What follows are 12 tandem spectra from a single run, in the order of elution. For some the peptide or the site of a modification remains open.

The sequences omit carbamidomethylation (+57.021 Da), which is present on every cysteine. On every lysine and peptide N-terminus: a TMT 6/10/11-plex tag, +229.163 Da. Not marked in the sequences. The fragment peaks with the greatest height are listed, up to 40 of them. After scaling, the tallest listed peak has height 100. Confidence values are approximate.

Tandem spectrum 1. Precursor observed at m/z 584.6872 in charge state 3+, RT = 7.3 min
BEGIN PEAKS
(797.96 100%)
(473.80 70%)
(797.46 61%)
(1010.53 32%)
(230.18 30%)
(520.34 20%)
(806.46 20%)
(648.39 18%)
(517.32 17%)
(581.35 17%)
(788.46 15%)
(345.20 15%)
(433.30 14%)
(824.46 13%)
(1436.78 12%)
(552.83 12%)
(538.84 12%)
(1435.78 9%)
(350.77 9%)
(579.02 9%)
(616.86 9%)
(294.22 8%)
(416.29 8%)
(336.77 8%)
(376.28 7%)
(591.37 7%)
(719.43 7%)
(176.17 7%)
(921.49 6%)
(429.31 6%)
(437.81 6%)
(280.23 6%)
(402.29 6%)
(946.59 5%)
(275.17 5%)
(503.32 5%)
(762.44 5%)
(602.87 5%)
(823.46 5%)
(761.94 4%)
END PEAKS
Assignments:
y1	376.28
y2	433.30
y3	520.34
y4	591.37
y5	648.39
y6	719.43
y7	806.46
y8	921.49
b1^2+	294.22
b2^2+	350.77
b3^2+	416.29
b4	946.59
b4^2+	473.80
b5^2+	517.32
b6^2+	552.83
b7^2+	581.35
b8^2+	616.86
y7-H2O	788.46
precursor-NH3^3+	579.02
Interpretation: KLMDSAGASGK
Est. probability: 99%
Lower-ranked matches: nothing close
Source protein: Alpha-galactosidase (melA, P06720) | Residues: 55-65 | Order not fixed by the main ion series: none

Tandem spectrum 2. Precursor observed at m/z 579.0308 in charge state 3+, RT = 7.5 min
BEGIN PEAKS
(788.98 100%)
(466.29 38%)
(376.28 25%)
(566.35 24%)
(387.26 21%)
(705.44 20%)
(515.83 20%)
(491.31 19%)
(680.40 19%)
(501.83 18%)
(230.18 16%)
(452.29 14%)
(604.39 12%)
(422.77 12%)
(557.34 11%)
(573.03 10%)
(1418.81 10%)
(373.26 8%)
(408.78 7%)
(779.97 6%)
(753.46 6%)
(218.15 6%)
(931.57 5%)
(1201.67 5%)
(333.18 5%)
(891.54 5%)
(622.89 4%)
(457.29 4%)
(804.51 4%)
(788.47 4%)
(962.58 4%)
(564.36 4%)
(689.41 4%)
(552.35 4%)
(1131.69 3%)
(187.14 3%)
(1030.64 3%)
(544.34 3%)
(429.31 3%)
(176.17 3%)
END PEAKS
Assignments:
y1	376.28
y2	491.31
y3	604.39
y4	705.44
y5	804.51
y6	891.54
y7	962.58
b3^2+	387.26
b4^2+	422.77
b5	931.57
b5^2+	466.29
b6	1030.64
b6^2+	515.83
b7	1131.69
b7^2+	566.35
b8^2+	622.89
b9^2+	680.40
b5-H2O^2+	457.29
b7-H2O^2+	557.34
precursor-H2O^3+	573.03
Interpretation: KGEASVTIDK
Est. probability: 99%
Lower-ranked matches: nothing close
Source protein: Protein/nucleic acid deglycase 2 (yhbO, P45470) | Residues: 47-56 | Order not fixed by the main ion series: K1-E3

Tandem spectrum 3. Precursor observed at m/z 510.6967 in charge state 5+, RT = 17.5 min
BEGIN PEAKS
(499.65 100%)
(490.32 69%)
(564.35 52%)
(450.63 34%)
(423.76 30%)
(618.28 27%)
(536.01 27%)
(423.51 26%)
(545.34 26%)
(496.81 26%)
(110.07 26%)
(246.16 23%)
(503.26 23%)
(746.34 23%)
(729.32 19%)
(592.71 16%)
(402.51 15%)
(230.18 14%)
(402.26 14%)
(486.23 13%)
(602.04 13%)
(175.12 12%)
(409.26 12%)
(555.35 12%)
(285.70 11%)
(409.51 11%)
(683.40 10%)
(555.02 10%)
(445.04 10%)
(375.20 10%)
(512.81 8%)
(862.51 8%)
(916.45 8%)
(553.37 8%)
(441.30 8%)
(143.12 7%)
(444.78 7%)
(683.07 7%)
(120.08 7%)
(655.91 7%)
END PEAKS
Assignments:
y1	175.12
y2	246.16
y3	375.20
y4	503.26
y5	618.28
y6	746.34
y8	916.45
b3^2+	285.70
b7^2+	496.81
b8^3+	450.63
b9^3+	499.65
b10^3+	545.34
b11^3+	564.35
b12^3+	602.04
b14^3+	683.07
y4-NH3	486.23
y6-NH3	729.32
b3-NH3	553.37
H immonium	110.07
F immonium	120.08
b14^3+ iso1	683.40
Interpretation: ALRPLPDKFHGLQDQEAR
Est. probability: 99%
Lower-ranked matches: nothing close
Source protein: Lysine--tRNA ligase (lysS, Q8XD57) | Residues: 149-166 | Order not fixed by the main ion series: A1-R3, P4-D7

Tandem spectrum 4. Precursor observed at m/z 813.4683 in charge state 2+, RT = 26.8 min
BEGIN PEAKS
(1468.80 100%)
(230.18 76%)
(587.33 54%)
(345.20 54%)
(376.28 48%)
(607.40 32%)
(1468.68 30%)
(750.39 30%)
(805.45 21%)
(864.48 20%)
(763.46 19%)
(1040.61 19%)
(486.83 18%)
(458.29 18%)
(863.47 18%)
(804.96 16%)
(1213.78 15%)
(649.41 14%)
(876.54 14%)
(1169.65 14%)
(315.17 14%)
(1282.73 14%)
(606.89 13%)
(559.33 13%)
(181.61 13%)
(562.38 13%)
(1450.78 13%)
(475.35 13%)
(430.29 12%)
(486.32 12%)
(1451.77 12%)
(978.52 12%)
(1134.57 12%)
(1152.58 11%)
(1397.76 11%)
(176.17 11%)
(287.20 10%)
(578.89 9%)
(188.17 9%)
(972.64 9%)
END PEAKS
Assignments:
y1	376.28
y2	475.35
y3	562.38
y4	649.41
y5	763.46
y6	876.54
b1	345.20
b2	458.29
b3	587.33
b4	750.39
b5	863.47
b8-NH3	1134.57
a2	430.29
a3	559.33
precursor-NH3^2+	804.96
Interpretation: DLEYLNSSVK
Est. probability: 99%
Lower-ranked matches: nothing close
Source protein: Argininosuccinate synthase (argG, Q8X9M0) | Residues: 206-215 | Order not fixed by the main ion series: none

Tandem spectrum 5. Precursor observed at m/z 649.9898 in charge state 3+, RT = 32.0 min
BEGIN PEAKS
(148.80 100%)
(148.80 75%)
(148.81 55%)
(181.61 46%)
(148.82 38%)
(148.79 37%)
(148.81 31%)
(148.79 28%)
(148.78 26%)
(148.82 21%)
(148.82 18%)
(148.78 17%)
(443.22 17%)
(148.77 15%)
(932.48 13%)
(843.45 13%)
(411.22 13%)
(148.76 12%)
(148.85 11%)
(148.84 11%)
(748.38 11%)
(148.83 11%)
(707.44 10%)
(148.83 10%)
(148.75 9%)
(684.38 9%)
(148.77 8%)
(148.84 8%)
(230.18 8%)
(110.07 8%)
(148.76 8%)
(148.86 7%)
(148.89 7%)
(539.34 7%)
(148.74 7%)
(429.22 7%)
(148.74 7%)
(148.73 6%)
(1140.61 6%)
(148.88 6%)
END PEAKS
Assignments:
y9	932.48
b4	748.38
b5^2+	443.22
y8-H2O	843.45
b4-CH4SO	684.38
H immonium	110.07
Interpretation: EM[+15.9949]LEHMASTLAQGER
Est. probability: 60%
Lower-ranked matches: nothing close

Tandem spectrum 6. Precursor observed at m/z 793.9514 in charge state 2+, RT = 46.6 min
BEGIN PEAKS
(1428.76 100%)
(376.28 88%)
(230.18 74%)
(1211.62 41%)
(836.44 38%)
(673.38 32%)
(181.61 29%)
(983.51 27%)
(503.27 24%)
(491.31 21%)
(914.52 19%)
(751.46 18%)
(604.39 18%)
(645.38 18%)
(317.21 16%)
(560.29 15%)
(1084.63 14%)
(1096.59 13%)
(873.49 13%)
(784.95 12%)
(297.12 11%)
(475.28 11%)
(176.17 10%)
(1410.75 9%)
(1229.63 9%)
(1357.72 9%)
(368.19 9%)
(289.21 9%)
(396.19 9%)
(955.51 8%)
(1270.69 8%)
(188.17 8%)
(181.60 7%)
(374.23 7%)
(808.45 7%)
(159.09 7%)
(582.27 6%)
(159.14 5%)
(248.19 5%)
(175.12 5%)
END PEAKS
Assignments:
y1	376.28
y2	491.31
y3	604.39
y4	751.46
y5	914.52
y7	1084.63
y9	1270.69
b1	317.21
b2	374.23
b3	503.27
b4	560.29
b5	673.38
b6	836.44
b7	983.51
b8	1096.59
b9	1211.62
a1	289.21
a3	475.28
a5	645.38
a6	808.45
a7	955.51
precursor-H2O^2+	784.95
Interpretation: SGEGLYFIDK
Est. probability: 99%
Lower-ranked matches: nothing close
Source protein: Bacterial non-heme ferritin (ftnA, P0A9A0) | Residues: 147-156 | Order not fixed by the main ion series: none

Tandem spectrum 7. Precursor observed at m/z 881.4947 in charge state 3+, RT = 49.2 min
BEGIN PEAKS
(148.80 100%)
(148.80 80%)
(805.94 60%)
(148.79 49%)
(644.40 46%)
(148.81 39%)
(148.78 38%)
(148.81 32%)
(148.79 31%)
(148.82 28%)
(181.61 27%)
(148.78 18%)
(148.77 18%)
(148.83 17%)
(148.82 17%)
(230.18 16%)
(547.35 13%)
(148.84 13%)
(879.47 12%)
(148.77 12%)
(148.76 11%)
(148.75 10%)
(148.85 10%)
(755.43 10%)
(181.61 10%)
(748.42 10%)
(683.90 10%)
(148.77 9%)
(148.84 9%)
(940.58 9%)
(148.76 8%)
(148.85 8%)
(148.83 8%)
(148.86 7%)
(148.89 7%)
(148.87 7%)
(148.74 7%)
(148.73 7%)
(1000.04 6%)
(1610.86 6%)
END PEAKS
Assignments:
y3	547.35
y4	644.40
b7	940.58
b11^2+	683.90
b12^2+	748.42
b13	1610.86
b13^2+	805.94
b14^2+	879.47
b16^2+	1000.04
y5-NH3	755.43
Interpretation: RVTPVGTPVTEEDFLQPGNK
Est. probability: 90%
Lower-ranked matches: nothing close
Source protein: Fructose-1,6-bisphosphatase class 1 (fbp, Q8XCF0) | Residues: 133-152 | Order not fixed by the main ion series: R1-T7, P8-E11, L15-Q16, G18-K20

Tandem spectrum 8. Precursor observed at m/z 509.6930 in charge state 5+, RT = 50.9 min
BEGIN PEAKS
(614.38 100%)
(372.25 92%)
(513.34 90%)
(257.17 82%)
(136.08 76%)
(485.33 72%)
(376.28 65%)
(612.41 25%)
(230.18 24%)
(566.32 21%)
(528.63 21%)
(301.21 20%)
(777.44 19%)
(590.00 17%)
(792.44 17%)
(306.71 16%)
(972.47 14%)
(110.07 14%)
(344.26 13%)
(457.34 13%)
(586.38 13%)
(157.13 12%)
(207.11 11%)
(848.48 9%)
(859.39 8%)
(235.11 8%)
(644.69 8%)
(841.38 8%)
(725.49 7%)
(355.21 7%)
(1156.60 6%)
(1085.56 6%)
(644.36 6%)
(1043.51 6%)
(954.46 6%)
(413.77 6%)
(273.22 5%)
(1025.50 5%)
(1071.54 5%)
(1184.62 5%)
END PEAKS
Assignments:
y1	376.28
y2	513.34
y2^2+	257.17
y3	612.41
y3^2+	306.71
y4	725.49
y5^2+	413.77
y12^2+	792.44
y12^3+	528.63
y13^3+	566.32
y14^3+	590.00
y15^3+	644.36
b1	301.21
b2	372.25
b3	485.33
b4	614.38
b5	777.44
b6	848.48
a1	273.22
a2	344.26
a3	457.34
a4	586.38
internal YA-CO	207.11
internal YA	235.11
H immonium	110.07
Y immonium	136.08
y15^3+ iso1	644.69
Interpretation: AAIEYAIANDRDSVTLVHK
Est. probability: 99%
Lower-ranked matches: nothing close
Source protein: Isocitrate dehydrogenase [NADP] (icd, P08200) | Residues: 212-230 | Order not fixed by the main ion series: A8-V14

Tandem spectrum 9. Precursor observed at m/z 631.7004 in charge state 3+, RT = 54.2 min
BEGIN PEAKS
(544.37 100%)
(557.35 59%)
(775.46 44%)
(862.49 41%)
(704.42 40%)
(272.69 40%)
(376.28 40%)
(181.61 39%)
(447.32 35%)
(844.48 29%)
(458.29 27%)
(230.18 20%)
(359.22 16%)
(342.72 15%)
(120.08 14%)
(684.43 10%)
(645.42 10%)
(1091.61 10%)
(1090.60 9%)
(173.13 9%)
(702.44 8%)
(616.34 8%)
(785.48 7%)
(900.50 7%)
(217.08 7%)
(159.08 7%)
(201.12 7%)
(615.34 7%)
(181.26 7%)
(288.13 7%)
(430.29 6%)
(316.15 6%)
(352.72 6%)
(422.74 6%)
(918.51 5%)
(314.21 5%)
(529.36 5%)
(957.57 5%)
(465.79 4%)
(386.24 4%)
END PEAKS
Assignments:
y1	376.28
y2	447.32
y3	544.37
y3^2+	272.69
y4	645.42
y5	702.44
y7	918.51
b1	359.22
b2	458.29
b3	557.35
b4	704.42
b5	775.46
b6	862.49
b8	1090.60
y4-H2O^2+	314.21
y5-H2O	684.43
y5-H2O^2+	342.72
y6-H2O	785.48
y7-H2O	900.50
b6-H2O	844.48
b7-H2O	957.57
a2	430.29
a3	529.36
internal AS	159.08
F immonium	120.08
b8 iso1	1091.61
Interpretation: EVVFASIDTGTPAK
Est. probability: 99%
Lower-ranked matches: nothing close
Source protein: 4-deoxy-L-threo-5-hexosulose-uronate ketol-isomerase (kduI, Q8X6I8) | Residues: 112-125 | Order not fixed by the main ion series: none

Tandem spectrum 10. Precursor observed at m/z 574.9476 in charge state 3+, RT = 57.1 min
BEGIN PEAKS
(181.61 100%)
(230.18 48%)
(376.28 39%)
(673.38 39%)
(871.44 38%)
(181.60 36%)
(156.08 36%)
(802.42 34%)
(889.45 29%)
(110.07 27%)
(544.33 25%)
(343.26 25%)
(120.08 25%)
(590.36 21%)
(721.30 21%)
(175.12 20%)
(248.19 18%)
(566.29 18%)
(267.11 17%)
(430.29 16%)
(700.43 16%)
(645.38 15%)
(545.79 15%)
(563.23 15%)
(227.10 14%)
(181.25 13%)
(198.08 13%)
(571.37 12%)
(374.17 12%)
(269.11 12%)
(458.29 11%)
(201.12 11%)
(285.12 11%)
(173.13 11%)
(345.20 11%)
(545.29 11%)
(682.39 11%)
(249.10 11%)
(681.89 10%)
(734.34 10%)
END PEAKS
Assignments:
y1	156.08
y2	285.12
y4	563.23
y6	721.30
b1	343.26
b2	430.29
b3	544.33
b4	673.38
b5	802.42
b6	889.45
y2-H2O	267.11
b6-H2O	871.44
a4	645.38
internal SI-CO	173.13
internal SI	201.12
H immonium	110.07
F immonium	120.08
Interpretation: ISNEESISAMFEH
Est. probability: 99%
Lower-ranked matches: nothing close
Source protein: Ribose-phosphate pyrophosphokinase (prs, P0A719) | Residues: 303-315 | Order not fixed by the main ion series: S8-A9, M10-F11

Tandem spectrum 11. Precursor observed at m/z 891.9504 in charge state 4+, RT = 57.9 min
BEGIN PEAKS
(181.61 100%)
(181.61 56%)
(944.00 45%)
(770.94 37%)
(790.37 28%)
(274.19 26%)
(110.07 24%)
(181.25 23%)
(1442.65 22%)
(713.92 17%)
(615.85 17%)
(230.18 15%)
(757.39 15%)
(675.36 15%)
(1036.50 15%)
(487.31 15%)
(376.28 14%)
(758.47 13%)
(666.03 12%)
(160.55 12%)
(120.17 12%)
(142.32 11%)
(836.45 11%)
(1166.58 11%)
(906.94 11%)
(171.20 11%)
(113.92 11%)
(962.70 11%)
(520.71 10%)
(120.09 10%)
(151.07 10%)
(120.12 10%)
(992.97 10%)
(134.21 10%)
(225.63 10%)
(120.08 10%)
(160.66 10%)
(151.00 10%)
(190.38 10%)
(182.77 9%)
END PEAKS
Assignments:
y2	274.19
y7	790.37
y12	1442.65
b5^2+	487.31
b7^2+	615.85
b9^2+	713.92
b10^2+	770.94
b11^2+	836.45
b13^2+	944.00
b14^3+	675.36
H immonium	110.07
F immonium	120.08
Interpretation: ATVDKPCPVNMTNHVYFNLDGEQSDVR
Est. probability: 90%
Lower-ranked matches: nothing close
Source protein: Aldose 1-epimerase (galM, P0A9C3) | Residues: 162-188 | Order not fixed by the main ion series: A1-K5, P6-C7, P8-V9, T12-N13, Y16-D20, G21-D25, V26-R27

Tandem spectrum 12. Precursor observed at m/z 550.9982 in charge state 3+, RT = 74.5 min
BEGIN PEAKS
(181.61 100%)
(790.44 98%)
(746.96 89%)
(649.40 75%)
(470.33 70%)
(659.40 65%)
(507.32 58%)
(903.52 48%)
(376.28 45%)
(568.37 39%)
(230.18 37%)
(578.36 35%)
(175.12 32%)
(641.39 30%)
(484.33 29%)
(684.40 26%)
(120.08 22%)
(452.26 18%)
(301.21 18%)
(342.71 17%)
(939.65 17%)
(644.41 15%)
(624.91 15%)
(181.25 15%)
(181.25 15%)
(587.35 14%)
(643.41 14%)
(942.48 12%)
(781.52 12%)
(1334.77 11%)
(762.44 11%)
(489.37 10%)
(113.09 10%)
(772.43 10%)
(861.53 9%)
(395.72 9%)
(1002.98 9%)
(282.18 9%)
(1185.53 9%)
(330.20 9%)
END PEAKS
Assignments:
y1	376.28
y2	507.32
y3	578.36
y4	649.40
b1	301.21
b5	659.40
b6	790.44
b7	903.52
b5-H2O	641.39
b6-H2O	772.43
a6	762.44
Interpretation: AVTGTMLVAAMK
Est. probability: 99%
Lower-ranked matches: nothing close
Source protein: Argininosuccinate synthase (argG, Q8X9M0) | Residues: 108-119 | Order not fixed by the main ion series: V2-T5

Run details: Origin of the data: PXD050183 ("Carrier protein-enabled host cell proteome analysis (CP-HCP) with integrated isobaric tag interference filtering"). The sample material stems from Escherichia coli. Sample conditions: strain: DH5-alpha; material: cell lysate digest; medium: LB broth. The protein sample was treated with trypsin for digestion. Mass spectrometer: Orbitrap Fusion. Fragmentation method: HCD.